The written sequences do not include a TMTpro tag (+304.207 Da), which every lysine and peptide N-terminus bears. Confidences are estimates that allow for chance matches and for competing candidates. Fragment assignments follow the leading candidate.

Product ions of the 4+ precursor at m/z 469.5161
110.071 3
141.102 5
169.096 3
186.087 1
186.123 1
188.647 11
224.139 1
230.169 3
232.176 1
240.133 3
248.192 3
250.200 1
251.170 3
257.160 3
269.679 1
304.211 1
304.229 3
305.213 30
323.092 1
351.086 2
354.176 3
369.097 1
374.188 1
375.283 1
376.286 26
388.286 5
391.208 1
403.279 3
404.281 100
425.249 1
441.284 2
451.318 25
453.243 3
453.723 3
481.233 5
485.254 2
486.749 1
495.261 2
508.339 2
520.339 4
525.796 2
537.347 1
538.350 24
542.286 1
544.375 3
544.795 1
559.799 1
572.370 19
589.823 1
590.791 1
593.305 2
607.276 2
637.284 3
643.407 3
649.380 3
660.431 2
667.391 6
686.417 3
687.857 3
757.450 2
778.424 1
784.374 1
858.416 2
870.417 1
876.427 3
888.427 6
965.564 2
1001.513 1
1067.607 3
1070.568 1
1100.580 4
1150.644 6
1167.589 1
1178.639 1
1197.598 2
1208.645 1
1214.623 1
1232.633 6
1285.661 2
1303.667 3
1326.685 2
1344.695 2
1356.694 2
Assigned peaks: none made
Peptide: none found

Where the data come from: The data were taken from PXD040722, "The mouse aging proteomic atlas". Species: Mus musculus. Experimental condition: strain: C57BL/6J; genotype: wild type; mixed in run: ages 6, 15, 24 and 30 months. The peptides come from proteins digested with trypsin. Measurements were performed with Orbitrap Fusion Lumos as the instrument.